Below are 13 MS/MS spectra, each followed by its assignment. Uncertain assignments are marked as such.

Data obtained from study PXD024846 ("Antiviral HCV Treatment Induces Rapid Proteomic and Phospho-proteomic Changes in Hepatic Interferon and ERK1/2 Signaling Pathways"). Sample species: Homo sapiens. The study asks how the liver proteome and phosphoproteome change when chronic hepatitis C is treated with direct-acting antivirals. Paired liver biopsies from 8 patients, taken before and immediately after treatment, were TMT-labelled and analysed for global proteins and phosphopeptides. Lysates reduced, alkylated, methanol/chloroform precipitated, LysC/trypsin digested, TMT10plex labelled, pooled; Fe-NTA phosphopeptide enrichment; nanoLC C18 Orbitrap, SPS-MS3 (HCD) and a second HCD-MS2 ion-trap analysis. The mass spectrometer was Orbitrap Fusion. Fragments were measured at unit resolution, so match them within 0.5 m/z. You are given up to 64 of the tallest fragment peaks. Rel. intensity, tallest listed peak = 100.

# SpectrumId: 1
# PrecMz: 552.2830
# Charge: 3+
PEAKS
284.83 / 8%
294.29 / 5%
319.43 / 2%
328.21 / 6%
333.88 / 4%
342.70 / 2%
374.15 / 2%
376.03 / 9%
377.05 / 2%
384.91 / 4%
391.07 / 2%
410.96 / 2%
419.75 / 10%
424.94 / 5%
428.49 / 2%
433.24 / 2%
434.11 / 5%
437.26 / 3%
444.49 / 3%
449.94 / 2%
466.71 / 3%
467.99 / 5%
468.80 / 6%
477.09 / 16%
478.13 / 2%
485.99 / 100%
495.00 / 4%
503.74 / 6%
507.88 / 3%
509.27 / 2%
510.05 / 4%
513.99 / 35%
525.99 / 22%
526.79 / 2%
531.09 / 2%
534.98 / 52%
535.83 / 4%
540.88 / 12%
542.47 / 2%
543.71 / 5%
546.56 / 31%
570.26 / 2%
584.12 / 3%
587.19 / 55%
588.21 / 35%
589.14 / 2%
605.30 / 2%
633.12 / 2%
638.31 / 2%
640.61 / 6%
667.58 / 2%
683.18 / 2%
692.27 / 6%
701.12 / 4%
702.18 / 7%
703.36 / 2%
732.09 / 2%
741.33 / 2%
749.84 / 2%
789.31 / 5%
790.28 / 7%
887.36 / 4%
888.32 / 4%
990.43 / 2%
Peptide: (tmt)-RLS(ph)SLSDPVSER
Estimated confidence: fairly high
Also possible: none
PTMs: a TMT 6/10/11-plex tag on the N-terminus and phosphorylation on S3 | Molecular formula: C63[13C]4H117N19[15N]O26P | Intensity explained: 55%
Fragment matches:
485.99  b7-H3PO4++
587.19  y5+
534.98  b7++
546.56  p-H2O+++
525.99  b7-H2O++
477.09  b6++
284.83  b3-H3PO4++
702.18  y6+
328.21  b4-H3PO4++
789.31  y7+
428.49  b6-H3PO4++
703.36  y6+ isotope

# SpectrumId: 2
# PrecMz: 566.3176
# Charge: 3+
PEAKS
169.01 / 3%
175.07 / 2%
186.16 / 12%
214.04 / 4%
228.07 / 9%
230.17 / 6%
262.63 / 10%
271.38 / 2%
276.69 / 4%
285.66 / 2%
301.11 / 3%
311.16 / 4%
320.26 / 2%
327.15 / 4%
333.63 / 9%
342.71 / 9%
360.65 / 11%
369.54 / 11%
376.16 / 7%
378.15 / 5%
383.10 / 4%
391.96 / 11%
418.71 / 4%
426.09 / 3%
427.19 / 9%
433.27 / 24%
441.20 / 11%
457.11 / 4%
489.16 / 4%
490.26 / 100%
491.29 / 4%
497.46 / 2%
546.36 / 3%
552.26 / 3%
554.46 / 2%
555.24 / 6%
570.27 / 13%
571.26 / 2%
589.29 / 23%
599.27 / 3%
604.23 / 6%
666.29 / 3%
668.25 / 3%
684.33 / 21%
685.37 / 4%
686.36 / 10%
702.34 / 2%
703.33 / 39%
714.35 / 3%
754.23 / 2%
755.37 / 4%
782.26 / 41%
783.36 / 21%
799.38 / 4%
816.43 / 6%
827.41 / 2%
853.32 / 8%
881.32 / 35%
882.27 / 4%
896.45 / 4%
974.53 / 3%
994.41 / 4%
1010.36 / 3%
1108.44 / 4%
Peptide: (tmt)-AS(ph)SLNVLNVGGK(tmt)
Estimated confidence: low
Also possible: (tmt)-ASS(ph)LNVLNVGGK(tmt) [very low]
These differ only in where the modification sits.
Fragment matches (best match):
490.26  y3+
782.26  b5+
703.33  y5+
881.32  b6+
433.27  y2+
589.29  y4+
684.33  b5-H3PO4+
570.27  b4-H3PO4+
391.96  b6-H3PO4++ or b5++
441.20  b6++
686.36  y5-NH3+
342.71  b5-H3PO4++
853.32  a6+
376.16  y1+
604.23  b9++
816.43  y6+
457.11  b3-H3PO4+
491.29  y3+ isotope
1108.44  b8+
896.45  b7-H3PO4+
882.27  b6+ isotope
994.41  b7+
799.38  y6-NH3+
301.11  b1+
668.25  b4+

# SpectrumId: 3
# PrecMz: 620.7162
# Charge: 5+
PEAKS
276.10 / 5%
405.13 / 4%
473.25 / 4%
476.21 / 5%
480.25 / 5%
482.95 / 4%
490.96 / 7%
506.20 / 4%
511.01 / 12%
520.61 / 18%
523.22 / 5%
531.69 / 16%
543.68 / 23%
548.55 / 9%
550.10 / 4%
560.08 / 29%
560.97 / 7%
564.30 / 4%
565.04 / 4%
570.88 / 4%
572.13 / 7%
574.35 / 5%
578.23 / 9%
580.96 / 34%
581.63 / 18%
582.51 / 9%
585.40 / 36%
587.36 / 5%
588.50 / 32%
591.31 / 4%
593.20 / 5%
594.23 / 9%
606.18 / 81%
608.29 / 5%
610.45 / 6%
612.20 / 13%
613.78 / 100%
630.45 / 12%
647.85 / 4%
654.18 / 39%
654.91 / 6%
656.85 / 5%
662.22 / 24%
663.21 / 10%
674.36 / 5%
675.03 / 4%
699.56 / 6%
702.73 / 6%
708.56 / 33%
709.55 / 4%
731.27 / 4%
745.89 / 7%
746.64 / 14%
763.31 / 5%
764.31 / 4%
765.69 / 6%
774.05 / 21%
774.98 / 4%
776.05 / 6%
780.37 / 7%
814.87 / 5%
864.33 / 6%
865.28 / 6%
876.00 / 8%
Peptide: (tmt)-K(tmt)GS(ph)RAS(ph)LGALSLEAYLTTGEAETR
Estimated confidence: medium
Also possible: none
Fragment matches:
606.18  y11++
654.18  b14+++
708.56  b15+++
662.22  y6+
630.45  b13+++
663.21  y6+ isotope
864.33  y8+
276.10  y2+
763.31  y7+
476.21  y4+
405.13  y3+
675.03  b9-H3PO4++

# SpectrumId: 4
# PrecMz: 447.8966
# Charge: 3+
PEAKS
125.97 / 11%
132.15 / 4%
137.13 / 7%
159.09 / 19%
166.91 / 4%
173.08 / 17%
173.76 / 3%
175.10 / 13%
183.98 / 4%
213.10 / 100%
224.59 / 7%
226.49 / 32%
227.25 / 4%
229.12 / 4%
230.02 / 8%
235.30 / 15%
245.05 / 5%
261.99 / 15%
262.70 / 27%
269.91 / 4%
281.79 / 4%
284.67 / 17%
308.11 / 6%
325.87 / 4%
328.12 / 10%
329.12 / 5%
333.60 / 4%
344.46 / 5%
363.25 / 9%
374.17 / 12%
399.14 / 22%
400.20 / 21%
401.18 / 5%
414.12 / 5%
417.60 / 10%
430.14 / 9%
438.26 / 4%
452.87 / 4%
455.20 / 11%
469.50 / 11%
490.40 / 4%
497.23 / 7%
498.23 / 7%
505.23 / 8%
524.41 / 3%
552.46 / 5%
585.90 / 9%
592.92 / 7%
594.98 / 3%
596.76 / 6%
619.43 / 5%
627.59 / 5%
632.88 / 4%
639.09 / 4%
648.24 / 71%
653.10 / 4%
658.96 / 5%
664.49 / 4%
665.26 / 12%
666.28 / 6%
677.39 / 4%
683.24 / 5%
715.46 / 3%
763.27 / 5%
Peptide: (tmt)-TS(ph)PVSLWSR
Estimated confidence: medium
Also possible: (tmt)-T(ph)SPVSLWSR [very low]
These differ only in where the modification sits.
Fragment matches (best match):
648.24  y5+
399.14  b6-H3PO4++
159.09  imm W
261.99  y2+
175.10  y1+
374.17  y6++
430.14  y3-H2O+
498.23  b2+
683.24  b5-H3PO4+

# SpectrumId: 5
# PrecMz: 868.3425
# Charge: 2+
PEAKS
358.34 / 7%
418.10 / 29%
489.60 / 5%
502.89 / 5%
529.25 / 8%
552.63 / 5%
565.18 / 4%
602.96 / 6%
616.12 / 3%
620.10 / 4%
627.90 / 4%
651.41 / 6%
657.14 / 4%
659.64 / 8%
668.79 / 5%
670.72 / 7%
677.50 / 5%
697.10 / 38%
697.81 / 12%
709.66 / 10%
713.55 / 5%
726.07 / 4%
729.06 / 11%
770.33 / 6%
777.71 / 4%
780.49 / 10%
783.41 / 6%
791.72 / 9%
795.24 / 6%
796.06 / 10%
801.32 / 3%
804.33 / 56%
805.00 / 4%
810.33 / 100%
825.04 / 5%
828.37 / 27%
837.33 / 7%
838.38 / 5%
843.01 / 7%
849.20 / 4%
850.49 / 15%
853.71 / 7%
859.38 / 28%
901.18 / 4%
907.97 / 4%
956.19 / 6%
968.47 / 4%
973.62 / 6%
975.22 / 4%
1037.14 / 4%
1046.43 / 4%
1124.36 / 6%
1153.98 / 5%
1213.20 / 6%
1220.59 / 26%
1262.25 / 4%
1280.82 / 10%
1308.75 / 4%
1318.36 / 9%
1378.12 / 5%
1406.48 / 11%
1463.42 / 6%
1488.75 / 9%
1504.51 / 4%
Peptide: (tmt)-QSS(ph)SEQC(cam)SDGEGR
Estimated confidence: low
Also possible: (tmt)-QS(ph)SSEQC(cam)SDGEGR [very low]; (tmt)-QSSS(ph)EQC(cam)SDGEGR [very low]
These differ only in where the modification sits.
Fragment matches (best match):
810.33  b5-H2O+
418.10  y4+
859.38  p-H2O++
828.37  b5+
1220.59  b9-H3PO4+
1406.48  b11-H3PO4+
780.49  y7+
1318.36  b9+
358.34  b1+
1124.36  y10+
1463.42  b12-H3PO4+
1504.51  b11+

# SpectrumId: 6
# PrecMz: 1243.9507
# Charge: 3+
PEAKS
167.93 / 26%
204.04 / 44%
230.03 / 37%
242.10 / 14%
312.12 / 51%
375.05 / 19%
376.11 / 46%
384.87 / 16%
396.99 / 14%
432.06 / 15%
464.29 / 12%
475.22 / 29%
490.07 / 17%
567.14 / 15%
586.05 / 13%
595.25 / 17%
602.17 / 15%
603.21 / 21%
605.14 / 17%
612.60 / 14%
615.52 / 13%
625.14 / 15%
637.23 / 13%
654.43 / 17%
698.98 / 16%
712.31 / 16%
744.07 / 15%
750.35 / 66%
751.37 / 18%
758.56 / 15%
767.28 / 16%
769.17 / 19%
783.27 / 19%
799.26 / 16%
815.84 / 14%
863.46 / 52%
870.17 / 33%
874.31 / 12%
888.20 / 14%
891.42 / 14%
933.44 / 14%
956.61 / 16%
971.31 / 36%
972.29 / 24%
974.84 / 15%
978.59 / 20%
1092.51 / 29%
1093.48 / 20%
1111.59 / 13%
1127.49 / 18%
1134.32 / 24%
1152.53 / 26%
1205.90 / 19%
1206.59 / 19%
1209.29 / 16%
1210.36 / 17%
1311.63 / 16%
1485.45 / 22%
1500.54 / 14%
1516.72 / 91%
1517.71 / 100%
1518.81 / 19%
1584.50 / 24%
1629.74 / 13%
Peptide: (tmt)-SM(ox)VS(ph)SATYGGSDDYIGLALPVDINDIFQVK(tmt)
Estimated confidence: low
Also possible: (tmt)-SM(ox)VSS(ph)ATYGGSDDYIGLALPVDINDIFQVK(tmt) [very low]; (tmt)-S(ph)M(ox)VSSATYGGSDDYIGLALPVDINDIFQVK(tmt) [very low]
These differ only in where the modification sits.
Fragment matches (best match):
1517.71  y11+ isotope
1516.72  y11+
750.35  y4+
863.46  y5+
376.11  y1+
971.31  b7-H2O+
870.17  b6-H2O+
475.22  y2+
1092.51  y7+
972.29  b7-H2O+ isotope
1134.32  b8-H2O+
1485.45  b13-H3PO4+
603.21  y3+ or y8++
978.59  y6+
1093.48  y7+ isotope
751.37  y4+ isotope
799.26  b5-H2O+
1209.29  b9+
891.42  b7-H3PO4+
888.20  b6+
1500.54  y26++
1629.74  y12+

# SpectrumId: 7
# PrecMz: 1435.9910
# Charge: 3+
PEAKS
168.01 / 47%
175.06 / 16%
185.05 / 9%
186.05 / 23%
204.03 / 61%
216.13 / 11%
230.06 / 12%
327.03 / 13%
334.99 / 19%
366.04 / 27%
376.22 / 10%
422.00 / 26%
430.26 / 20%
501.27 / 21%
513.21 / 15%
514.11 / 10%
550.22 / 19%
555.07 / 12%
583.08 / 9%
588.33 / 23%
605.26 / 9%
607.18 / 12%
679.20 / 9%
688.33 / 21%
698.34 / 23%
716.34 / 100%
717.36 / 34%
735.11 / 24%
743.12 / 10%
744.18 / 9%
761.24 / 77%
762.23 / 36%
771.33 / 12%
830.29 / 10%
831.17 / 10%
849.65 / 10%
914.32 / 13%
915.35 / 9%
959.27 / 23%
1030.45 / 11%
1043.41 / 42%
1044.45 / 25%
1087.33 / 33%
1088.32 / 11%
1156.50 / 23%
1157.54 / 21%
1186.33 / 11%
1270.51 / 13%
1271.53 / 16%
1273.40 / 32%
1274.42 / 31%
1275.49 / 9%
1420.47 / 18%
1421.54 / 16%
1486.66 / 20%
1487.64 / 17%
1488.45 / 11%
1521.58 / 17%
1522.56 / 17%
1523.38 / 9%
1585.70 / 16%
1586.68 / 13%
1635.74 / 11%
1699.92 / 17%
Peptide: (tmt)-SLASQPTELNSEVLEQSQQSTSLTFGEGAES(ph)PGGQSC(cam)R
Estimated confidence: high
Also possible: none
PTMs: a TMT 6/10/11-plex tag on the N-terminus, phosphorylation on S31 and carbamidomethylation on C37 | Molecular formula: C171[13C]4H283N49[15N]O72PS | Intensity explained: 69%
Fragment matches:
716.34  b5+
761.24  y7+
168.01  y2++
1043.41  b8+
762.23  y7+ isotope
717.36  b5+ isotope
1087.33  y11-H3PO4+
1273.40  y13-H3PO4+
1274.42  y13-H3PO4+ isotope
422.00  y3+
1044.45  b8+ isotope
588.33  b4+
1156.50  b9+
959.27  y9-H3PO4+
698.34  b5-H2O+
688.33  a5+
501.27  b3+
1157.54  b9+ isotope
430.26  b2+
1486.66  b12+
334.99  y2+
550.22  y4+
1420.47  y14-H3PO4+
1521.58  y15-H3PO4+
1487.64  b12+ isotope
1522.56  y15-H3PO4+ isotope
1421.54  y14-H3PO4+ isotope
175.06  y1+
1585.70  b13+
1270.51  b10+
1586.68  b13+ isotope
914.32  b7+ or b15++
607.18  y5+
1088.32  y11-H3PO4+ isotope
830.29  y8-H3PO4+

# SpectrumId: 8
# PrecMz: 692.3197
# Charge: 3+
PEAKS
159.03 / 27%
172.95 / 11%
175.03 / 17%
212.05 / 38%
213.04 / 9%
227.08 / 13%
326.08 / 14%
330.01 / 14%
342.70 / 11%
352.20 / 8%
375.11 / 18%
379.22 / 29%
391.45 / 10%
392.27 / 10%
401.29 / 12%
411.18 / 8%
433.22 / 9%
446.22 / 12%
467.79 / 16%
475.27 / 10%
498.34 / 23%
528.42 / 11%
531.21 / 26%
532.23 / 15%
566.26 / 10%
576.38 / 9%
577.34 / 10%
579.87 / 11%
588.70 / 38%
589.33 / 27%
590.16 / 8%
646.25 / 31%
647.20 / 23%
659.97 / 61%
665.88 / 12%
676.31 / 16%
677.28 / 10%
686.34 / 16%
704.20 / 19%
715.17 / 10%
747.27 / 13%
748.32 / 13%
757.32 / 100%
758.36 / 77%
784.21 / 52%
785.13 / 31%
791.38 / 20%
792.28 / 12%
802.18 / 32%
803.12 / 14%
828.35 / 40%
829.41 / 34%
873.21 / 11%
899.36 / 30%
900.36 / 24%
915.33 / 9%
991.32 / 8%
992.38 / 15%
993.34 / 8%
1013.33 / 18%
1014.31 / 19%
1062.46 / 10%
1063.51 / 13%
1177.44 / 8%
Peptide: (tmt)-T(ph)SC(cam)GSPNYAAPEVISGR
Estimated confidence: low
Also possible: (tmt)-TS(ph)C(cam)GSPNYAAPEVISGR [low]
These differ only in where the modification sits.
Fragment matches (best match):
757.32  y7+
784.21  b5-H2O+
828.35  y8+
588.70  y11++ or b8++
802.18  b5+
785.13  b5-H2O+ isotope
899.36  y9+
379.22  y7++
531.21  y5+
704.20  b5-H3PO4+
1013.33  b7+
175.03  y1+
686.34  p-H2O+++
803.12  b5+ isotope
579.87  b8-H2O++ or y11-H2O++
1062.46  y10+
715.17  b4+
915.33  b7-H3PO4+
411.18  b1+

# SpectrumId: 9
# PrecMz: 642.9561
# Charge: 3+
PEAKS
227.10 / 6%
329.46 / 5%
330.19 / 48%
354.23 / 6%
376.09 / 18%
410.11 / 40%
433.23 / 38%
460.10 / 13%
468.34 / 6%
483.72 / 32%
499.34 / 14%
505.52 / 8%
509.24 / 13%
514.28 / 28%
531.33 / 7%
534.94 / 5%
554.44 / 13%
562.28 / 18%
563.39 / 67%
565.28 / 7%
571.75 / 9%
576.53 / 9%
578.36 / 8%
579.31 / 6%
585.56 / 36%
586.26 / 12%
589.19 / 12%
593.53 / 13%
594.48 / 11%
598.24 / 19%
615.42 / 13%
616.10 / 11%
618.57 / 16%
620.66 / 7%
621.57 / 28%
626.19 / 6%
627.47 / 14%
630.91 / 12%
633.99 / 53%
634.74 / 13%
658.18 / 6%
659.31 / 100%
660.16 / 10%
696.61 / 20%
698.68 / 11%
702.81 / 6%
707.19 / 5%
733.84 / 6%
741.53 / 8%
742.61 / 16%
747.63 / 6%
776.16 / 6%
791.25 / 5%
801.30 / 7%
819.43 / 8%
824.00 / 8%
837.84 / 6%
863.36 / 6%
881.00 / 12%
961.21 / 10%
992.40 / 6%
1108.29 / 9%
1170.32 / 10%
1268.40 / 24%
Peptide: (tmt)-VAS(ph)FSC(cam)M(ox)C(cam)PEGK(tmt)
Estimated confidence: medium
Also possible: (tmt)-VASFS(ph)C(cam)M(ox)C(cam)PEGK(tmt) [very low]
These differ only in where the modification sits.
Fragment matches (best match):
659.31  y4+
563.39  y7++
330.19  y4++
410.11  y5++
433.23  y2+
585.56  b8-H3PO4++
483.72  y6++
1268.40  b8+
598.24  y8-H2O++
562.28  y3+
376.09  y1+
634.74  b8++ or b9-H3PO4++
698.68  b10-H3PO4++
961.21  b6+
660.16  y4+ isotope
1108.29  b7+
819.43  y5+
801.30  b5+
863.36  b6-H3PO4+
747.63  b10++
776.16  b11++

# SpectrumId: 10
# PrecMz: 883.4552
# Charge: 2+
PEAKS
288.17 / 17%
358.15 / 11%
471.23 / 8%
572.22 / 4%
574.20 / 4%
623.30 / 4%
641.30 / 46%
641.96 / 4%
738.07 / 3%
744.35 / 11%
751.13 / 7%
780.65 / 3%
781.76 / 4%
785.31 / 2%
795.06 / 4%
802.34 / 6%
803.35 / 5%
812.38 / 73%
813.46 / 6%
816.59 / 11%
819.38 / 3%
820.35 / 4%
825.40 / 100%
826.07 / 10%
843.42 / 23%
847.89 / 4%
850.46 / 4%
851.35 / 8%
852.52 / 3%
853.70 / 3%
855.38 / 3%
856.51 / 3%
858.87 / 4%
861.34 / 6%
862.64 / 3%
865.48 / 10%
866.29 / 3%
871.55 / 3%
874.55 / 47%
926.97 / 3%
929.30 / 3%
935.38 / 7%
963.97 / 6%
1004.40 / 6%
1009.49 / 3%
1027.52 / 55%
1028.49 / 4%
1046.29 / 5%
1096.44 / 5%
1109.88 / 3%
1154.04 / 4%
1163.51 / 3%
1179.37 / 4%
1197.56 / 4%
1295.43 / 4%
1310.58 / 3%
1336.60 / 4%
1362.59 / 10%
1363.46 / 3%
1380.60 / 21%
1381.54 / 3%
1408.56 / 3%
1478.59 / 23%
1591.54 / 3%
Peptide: (tmt)-QITS(ph)PVSGINGDIR
Estimated confidence: fairly high
Also possible: none
PTMs: a TMT 6/10/11-plex tag on the N-terminus and phosphorylation on S4 | Molecular formula: C69[13C]4H126N20[15N]O27P | Intensity explained: 44%
Fragment matches:
1027.52  y10+
874.55  p-H2O++
641.30  b4-H3PO4+
1478.59  b12+
1380.60  b12-H3PO4+
288.17  y2+
744.35  y7+
358.15  b1+
471.23  b2+
935.38  b6+
1004.40  b7-H2O+
1096.44  y11-H3PO4+
572.22  b3+
1295.43  y12+
1197.56  y12-H3PO4+
574.20  y5+
1028.49  y10+ isotope
1408.56  y13+
1310.58  y13-H3PO4+
1009.49  y10-H2O+
819.38  b5-NH3+
1381.54  b12-H3PO4+ isotope

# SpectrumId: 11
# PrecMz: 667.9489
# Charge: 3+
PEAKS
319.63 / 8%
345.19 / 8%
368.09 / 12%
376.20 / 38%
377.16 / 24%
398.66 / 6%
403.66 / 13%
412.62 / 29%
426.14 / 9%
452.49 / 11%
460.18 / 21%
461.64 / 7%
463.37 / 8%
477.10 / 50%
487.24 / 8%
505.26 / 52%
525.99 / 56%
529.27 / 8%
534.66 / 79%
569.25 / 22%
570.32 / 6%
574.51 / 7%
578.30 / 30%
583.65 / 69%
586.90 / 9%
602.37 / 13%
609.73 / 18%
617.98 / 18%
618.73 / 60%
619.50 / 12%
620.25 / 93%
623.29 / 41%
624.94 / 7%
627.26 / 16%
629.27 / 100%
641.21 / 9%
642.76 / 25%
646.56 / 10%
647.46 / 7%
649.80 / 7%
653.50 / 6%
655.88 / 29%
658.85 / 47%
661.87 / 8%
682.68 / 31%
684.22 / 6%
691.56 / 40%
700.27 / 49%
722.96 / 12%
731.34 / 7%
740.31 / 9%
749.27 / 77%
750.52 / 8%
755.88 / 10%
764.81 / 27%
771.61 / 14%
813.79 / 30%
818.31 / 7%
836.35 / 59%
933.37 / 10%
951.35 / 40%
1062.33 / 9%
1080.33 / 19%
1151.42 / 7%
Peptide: (tmt)-DDSHS(ph)AEDSEDEK(tmt)
Estimated confidence: medium
Also possible: (tmt)-DDS(ph)HSAEDSEDEK(tmt) [very low]
These differ only in where the modification sits.
Fragment matches (best match):
620.25  y3+
534.66  b8-H3PO4++
749.27  y4+
583.65  b8++
836.35  y5+
525.99  b7++
505.26  y2+
477.10  b7-H3PO4++
700.27  b11-H3PO4++
951.35  y6+
691.56  b10++
376.20  y1+
682.68  b10-H2O++
578.30  b9-H3PO4++
813.79  b12++
412.62  b6-H3PO4++
764.81  b12-H3PO4++
642.76  b10-H3PO4++
460.18  b2+
1080.33  y7+
627.26  b9++
771.61  y11++
722.96  y11-H3PO4++
933.37  y6-H2O+
740.31  b11-H2O++
426.14  b5++
487.24  y2-H2O+
345.19  b1+
661.87  p-H2O+++
529.27  b3-H2O+
461.64  b6++
731.34  y4-H2O+
818.31  y5-H2O+
1151.42  y8+
684.22  b4+

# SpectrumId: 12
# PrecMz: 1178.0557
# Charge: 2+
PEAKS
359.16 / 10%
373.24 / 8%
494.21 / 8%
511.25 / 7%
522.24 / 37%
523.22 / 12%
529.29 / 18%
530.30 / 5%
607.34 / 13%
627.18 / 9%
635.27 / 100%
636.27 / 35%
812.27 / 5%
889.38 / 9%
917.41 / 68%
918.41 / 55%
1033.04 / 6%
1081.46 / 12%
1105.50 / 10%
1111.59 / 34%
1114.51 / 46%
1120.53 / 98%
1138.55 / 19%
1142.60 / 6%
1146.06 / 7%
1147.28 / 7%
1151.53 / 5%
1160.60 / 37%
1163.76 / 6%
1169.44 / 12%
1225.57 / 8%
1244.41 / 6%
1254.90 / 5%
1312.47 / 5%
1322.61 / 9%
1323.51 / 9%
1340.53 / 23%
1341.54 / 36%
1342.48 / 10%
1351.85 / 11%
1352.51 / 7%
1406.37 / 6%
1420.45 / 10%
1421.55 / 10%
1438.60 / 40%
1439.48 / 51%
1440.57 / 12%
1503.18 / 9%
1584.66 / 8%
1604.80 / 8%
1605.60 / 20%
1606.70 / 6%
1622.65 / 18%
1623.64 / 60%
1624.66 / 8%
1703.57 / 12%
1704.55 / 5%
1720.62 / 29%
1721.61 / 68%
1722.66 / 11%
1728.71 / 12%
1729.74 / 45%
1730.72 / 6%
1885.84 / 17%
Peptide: (tmt)-EYIPGQPPLSQSSDSS(ph)PTR
Estimated confidence: medium
Also possible: (tmt)-EYIPGQPPLSQSSDS(ph)SPTR [very low]
These differ only in where the modification sits.
Fragment matches (best match):
635.27  b3+
917.41  b6+
1623.64  y15+
1438.60  y13+
522.24  b2+
1341.54  y12+
636.27  b3+ isotope
1111.59  b8+
1720.62  y16+
1340.53  y13-H3PO4+
1605.60  y15-H2O+
1622.65  y16-H3PO4+
529.29  y5-H3PO4+
607.34  a3+
523.22  b2+ isotope
1728.71  b14+
1421.55  y13-NH3+
1420.45  y13-H2O+
359.16  b1+
1342.48  y12+ isotope
1323.51  y12-H2O+
627.18  y5+
889.38  a6+
373.24  y3+
494.21  a2+
1624.66  y15+ isotope
1244.41  y11+
530.30  y5-H3PO4+ isotope

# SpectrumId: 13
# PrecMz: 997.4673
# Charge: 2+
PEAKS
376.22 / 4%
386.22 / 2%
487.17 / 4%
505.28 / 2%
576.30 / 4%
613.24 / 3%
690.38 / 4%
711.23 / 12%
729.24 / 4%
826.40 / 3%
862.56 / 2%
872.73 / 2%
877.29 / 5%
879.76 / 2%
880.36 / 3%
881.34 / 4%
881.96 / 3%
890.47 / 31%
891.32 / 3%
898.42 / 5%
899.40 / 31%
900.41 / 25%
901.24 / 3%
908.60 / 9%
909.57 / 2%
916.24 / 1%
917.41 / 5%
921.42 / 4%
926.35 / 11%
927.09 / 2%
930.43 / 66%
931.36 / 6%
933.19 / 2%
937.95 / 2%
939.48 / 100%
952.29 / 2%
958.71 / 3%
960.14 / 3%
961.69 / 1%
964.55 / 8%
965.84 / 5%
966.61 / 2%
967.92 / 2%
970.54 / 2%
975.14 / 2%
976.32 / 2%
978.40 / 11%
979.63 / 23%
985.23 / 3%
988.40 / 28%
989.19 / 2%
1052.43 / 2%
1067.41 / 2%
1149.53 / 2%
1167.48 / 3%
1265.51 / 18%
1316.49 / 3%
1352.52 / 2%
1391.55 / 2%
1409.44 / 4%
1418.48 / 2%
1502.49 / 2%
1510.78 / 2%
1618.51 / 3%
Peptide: (tmt)-SS(ph)TGSPTS(ph)PLNAEK(tmt)
Estimated confidence: low
Also possible: (tmt)-S(ph)STGSPTS(ph)PLNAEK(tmt) [very low]
These differ only in where the modification sits.
Fragment matches (best match):
899.40  a7+
988.40  p-H2O++
1265.51  y9+
711.23  b5-H2O+
376.22  y1+
576.30  y3+
690.38  y4+
729.24  b5+
487.17  b3-H3PO4+
1618.51  b13+
826.40  b6+
1167.48  y9-H3PO4+
1510.78  y12+
505.28  y2+
1418.48  b11+
386.22  b2-H3PO4+
1391.55  b12-H3PO4+